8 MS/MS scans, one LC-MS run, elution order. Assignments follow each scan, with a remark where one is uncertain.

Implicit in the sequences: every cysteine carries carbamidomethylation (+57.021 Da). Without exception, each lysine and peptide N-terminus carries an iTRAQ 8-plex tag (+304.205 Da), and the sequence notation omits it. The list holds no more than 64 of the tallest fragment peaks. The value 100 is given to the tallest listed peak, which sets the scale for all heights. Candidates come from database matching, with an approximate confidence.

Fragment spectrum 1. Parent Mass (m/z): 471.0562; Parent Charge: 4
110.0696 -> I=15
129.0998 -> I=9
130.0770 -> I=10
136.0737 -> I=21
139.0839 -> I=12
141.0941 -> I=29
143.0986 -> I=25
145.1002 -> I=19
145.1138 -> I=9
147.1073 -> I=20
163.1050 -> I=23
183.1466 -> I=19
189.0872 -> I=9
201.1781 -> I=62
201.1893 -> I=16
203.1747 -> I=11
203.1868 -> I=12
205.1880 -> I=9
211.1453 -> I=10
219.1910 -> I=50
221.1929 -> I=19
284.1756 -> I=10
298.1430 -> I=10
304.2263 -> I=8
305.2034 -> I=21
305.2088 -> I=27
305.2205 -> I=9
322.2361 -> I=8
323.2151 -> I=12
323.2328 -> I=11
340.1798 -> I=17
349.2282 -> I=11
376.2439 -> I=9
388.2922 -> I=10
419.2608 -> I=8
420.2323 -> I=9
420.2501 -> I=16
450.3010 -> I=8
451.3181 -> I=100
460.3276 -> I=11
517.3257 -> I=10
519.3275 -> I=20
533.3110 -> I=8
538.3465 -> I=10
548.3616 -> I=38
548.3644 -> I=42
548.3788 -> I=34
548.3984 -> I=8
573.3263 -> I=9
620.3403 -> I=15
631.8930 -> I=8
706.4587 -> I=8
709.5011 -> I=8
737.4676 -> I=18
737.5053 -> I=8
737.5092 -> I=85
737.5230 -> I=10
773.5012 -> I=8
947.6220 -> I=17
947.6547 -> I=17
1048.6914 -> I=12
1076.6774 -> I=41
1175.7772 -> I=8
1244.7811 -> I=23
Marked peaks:
- y1, 451.3181
- b1, 737.5092
- y2, 548.3644
- b4, 1076.6774
- whole tag, 305.2088
- b6-H2O, 1244.7811
- b3, 947.6547
- a4, 1048.6914
- b5, 1175.7772
- b6++, 631.8930
- a1, 709.5011
Potential peptides: {"KPIEVSAPK": "90%"}
Matched intensity: 31%

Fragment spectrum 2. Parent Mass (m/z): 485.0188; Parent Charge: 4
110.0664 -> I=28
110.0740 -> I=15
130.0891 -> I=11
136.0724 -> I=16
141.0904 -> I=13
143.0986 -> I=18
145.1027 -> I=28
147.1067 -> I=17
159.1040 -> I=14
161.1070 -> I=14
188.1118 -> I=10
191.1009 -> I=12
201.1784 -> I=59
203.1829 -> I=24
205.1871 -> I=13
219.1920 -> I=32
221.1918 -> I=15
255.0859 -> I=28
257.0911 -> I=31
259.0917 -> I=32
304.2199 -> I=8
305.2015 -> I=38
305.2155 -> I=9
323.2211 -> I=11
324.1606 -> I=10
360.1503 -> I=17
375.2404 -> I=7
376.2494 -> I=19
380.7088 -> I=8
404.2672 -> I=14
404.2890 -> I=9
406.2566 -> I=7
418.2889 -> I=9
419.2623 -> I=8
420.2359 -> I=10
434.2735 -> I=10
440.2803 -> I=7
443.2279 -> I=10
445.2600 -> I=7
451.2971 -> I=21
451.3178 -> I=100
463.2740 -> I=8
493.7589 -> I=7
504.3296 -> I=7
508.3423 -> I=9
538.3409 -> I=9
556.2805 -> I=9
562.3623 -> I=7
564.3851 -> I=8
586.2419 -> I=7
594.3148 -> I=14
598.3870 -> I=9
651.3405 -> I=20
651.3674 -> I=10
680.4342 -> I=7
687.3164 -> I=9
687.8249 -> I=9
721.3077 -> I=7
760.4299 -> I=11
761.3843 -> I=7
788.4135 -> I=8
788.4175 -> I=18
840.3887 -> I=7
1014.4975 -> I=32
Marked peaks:
- y1, 451.3178
- b7, 1014.4975
- b4, 651.3405
- b1, 376.2494
- imm H, 110.0740
- b3, 594.3148
- b6++, 443.2279
- b10++, 687.3164
- b8++, 556.2805
- b5, 788.4135
- b2, 463.2740
Potential peptides: {"ASMGHPEPFDLK": "99%"}
Matched intensity: 24%

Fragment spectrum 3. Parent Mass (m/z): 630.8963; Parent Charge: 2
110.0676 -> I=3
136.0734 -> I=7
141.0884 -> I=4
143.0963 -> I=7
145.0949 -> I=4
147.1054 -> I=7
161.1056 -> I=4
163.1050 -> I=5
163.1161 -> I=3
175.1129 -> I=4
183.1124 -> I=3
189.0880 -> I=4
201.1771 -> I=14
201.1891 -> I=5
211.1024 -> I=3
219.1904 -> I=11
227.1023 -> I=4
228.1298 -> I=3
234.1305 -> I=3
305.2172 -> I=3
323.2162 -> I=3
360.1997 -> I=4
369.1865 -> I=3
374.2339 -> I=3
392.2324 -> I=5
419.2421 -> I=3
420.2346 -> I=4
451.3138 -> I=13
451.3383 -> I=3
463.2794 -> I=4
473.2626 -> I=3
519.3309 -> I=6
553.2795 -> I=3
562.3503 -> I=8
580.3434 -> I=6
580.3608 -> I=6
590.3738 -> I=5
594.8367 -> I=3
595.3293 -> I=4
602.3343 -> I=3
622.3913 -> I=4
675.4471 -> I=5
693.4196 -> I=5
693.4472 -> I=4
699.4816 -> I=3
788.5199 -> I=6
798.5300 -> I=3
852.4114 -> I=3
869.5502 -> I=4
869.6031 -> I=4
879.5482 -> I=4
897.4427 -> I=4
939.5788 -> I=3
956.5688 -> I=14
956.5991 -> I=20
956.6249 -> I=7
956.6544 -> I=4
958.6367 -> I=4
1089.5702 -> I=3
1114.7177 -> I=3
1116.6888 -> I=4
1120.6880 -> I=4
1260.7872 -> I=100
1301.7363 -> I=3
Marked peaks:
- b3, 562.3503
- b5, 788.5199
- b4, 675.4471
- y9, 869.5502
- b2, 463.2794
- y4, 360.1997
- p-NH3++, 622.3913
- b7, 958.6367
- y8, 798.5300
Potential peptides: {"SAVLILGAGR": "90%"}
Matched intensity: 10% | Protein's organism: Arachis hypogaea

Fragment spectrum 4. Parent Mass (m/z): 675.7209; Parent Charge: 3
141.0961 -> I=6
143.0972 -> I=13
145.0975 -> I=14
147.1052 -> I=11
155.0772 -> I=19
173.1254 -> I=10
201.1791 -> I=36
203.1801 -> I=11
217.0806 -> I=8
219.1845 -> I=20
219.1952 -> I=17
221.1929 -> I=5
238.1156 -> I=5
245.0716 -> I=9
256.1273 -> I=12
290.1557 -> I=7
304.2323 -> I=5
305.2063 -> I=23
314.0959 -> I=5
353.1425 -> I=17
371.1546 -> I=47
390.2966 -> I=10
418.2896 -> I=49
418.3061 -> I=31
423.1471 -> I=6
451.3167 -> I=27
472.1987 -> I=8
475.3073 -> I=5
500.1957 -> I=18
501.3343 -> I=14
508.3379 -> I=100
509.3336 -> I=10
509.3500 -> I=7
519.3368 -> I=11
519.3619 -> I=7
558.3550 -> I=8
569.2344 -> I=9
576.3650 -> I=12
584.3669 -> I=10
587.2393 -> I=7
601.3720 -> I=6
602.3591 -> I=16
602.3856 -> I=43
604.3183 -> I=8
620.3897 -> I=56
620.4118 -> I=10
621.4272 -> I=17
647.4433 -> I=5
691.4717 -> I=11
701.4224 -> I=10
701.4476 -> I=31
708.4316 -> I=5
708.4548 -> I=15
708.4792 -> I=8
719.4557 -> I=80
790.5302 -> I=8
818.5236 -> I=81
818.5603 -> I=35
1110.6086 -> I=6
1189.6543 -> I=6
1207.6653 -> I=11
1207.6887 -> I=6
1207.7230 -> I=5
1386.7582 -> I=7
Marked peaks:
- y2, 508.3379
- b5, 818.5236
- b4, 719.4557
- b3, 620.3897
- b1, 418.2896
- int PGTD, 371.1546
- b3-H2O, 602.3856
- b4-H2O, 701.4476
- y1, 451.3167
- int PGTDE, 500.1957
- y3, 621.4272
- y4, 708.4548
- b2-H2O, 501.3343
- int PGT, 256.1273
- b2, 519.3368
- y9, 1207.6653
- a1, 390.2966
- y9++, 604.3183
- int TD, 217.0806
- a5, 790.5302
- b11-H2O, 1386.7582
- y8, 1110.6086
- y9-H2O, 1189.6543
- int PGT-H2O, 238.1156
Potential peptides: {"ITTVVPGTDESIGK": "99%"}
Matched intensity: 59%

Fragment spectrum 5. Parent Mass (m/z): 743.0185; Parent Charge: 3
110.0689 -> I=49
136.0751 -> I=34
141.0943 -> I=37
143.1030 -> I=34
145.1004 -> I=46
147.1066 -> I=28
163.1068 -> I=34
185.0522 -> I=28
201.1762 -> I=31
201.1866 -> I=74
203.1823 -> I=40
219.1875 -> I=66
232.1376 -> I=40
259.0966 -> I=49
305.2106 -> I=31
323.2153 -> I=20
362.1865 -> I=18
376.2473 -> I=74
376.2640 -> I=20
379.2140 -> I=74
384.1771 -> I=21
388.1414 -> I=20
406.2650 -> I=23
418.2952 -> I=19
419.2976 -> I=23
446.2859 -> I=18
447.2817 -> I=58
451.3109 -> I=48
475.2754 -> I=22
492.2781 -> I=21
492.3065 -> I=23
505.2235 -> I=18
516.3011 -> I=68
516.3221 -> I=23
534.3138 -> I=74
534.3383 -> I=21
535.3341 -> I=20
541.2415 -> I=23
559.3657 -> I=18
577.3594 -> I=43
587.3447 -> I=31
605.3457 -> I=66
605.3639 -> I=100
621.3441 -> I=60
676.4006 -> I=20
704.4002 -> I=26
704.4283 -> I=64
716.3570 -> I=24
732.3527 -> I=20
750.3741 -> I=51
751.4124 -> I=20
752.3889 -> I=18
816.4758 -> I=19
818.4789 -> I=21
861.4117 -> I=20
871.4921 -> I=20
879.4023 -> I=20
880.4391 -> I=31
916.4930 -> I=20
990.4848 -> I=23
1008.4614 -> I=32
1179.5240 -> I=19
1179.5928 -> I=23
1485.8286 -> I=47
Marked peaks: no assignments
Potential peptides: no reliable match

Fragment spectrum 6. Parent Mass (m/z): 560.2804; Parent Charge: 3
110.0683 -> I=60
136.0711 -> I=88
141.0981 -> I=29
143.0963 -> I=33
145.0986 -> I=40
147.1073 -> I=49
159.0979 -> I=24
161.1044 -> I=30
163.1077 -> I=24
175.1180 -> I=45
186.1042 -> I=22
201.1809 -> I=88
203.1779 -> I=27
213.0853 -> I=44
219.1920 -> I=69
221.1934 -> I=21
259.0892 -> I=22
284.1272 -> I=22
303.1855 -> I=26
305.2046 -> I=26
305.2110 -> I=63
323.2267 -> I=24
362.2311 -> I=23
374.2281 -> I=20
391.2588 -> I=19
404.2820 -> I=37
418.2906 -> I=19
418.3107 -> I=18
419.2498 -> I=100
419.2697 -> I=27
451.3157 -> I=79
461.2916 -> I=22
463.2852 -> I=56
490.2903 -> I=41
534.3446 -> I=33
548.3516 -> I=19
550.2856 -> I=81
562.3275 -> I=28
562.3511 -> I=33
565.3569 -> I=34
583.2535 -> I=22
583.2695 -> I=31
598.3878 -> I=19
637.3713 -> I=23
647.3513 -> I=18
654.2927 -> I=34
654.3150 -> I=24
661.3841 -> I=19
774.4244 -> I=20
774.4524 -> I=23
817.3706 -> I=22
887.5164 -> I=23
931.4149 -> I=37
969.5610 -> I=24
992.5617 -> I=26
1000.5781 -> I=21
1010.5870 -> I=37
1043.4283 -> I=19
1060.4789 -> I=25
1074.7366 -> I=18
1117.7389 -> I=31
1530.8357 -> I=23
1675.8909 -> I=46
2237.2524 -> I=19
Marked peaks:
- b1, 419.2498
- whole tag, 305.2110
- y1, 175.1180
- y7, 931.4149
- y5, 654.2927
- y4, 583.2695
- y6, 817.3706
- a1, 391.2588
- y8-NH3, 1043.4283
Potential peptides: {"NSLENYAYNMR": "90%"}
Matched intensity: 17%

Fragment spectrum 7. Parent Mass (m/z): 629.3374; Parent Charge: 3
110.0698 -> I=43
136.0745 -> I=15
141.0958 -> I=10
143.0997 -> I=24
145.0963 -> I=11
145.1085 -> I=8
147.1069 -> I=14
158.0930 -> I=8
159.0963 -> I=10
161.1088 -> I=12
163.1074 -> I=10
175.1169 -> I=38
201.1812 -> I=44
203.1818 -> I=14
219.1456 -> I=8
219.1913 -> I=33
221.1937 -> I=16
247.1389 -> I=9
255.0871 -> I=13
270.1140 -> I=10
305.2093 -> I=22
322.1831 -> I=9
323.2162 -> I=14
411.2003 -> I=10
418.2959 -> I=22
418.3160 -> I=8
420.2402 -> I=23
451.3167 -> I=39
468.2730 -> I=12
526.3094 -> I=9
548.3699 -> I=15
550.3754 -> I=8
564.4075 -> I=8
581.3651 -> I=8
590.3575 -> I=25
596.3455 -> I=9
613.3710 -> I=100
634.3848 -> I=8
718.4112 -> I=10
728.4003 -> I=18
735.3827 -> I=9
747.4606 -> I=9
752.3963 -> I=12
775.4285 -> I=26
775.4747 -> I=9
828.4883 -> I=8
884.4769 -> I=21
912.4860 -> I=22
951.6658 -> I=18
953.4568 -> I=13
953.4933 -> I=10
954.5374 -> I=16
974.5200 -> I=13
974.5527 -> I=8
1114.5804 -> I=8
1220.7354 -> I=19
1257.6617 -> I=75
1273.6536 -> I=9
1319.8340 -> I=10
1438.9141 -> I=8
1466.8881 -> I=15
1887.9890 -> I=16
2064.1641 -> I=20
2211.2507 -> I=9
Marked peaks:
- y5, 613.3710
- imm H, 110.0698
- y1, 175.1169
- b5, 775.4285
- b1, 418.2959
- b6, 912.4860
- y6, 728.4003
- y8, 974.5200
- b4, 718.4112
- y5-NH3, 596.3455
- b9, 1273.6536
- y1-NH3, 158.0930
Potential peptides: {"LGDQGHFVDPLIDR": "99%"}
Matched intensity: 29%

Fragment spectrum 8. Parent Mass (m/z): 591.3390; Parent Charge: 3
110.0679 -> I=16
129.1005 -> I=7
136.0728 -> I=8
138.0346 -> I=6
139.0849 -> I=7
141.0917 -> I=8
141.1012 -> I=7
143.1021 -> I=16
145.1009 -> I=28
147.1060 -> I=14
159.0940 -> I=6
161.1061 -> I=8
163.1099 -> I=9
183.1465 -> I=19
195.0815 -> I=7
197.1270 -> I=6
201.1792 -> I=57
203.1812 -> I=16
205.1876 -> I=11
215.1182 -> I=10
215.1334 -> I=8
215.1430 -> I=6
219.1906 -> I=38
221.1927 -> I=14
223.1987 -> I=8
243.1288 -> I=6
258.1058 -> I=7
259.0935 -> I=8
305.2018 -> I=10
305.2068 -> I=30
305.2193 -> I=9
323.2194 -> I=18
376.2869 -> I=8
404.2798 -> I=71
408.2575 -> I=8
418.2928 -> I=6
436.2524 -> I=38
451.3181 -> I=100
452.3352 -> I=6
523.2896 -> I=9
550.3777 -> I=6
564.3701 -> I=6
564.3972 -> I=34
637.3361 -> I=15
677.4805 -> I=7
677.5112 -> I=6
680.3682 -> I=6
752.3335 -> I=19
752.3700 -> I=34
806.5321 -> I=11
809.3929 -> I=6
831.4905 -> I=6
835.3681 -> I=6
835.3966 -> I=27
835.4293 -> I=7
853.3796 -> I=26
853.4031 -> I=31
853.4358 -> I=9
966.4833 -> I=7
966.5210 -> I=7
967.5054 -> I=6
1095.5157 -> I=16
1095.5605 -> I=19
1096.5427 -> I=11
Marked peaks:
- y1, 451.3181
- b1, 436.2524
- b4, 752.3700
- y2, 564.3972
- b5, 853.4031
- b5-H2O, 835.3966
- b7, 1095.5157
- b3, 637.3361
- y4, 806.5321
- b2, 523.2896
- a1, 408.2575
- b6, 966.4833
- y3, 677.4805
Potential peptides: {"MSNDTLELLK": "99%"}
Matched intensity: 34%

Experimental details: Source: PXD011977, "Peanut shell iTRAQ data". Biological source: Arachis hypogaea. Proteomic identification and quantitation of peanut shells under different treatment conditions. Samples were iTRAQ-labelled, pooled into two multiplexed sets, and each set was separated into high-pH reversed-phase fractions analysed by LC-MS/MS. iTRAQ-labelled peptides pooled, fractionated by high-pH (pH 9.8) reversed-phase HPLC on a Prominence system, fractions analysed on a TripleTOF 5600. Sample details: run type: fraction series; material: shell; extract: high-pH reversed-phase peptide fraction; itraq channels: mixed treatment conditions. The enzyme used for digestion was trypsin. The mass spectrometer used for acquisition was TripleTOF 5600.